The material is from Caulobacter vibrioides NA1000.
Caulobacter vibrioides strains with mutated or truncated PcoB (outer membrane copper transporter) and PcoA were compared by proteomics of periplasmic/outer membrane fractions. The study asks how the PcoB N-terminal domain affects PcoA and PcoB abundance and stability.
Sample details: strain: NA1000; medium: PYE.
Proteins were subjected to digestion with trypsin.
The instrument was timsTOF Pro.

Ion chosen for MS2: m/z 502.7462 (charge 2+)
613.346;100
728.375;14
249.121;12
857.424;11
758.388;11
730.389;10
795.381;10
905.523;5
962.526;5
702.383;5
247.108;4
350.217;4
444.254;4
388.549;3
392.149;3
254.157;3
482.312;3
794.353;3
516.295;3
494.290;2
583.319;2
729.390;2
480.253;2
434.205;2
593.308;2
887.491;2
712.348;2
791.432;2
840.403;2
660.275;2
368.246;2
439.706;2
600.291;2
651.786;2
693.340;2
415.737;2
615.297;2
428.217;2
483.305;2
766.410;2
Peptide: FEDPRLPM - near certain
Mods: none; Elemental formula: C45H69N11O13S; Matched intensity: 67%; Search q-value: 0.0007; From protein: 2OG-Fe(II) oxygenase-related protein (CCNA_02972, A0A0H3CBX2); Residues: 141-148; Protein's organism: Caulobacter vibrioides; Neutral mass: 1003.478 Da; Termini: one end was not made by the enzyme
Peak annotations: 247.108 (y2) | 249.121 (a2) | 392.149 (b3) | 428.217 (b7^2) | 516.295 (y4) | 613.346 (y5) | 728.375 (y6) | 730.389 (a6) | 758.388 (b6) | 840.403 (y7-NH3) | 857.424 (y7)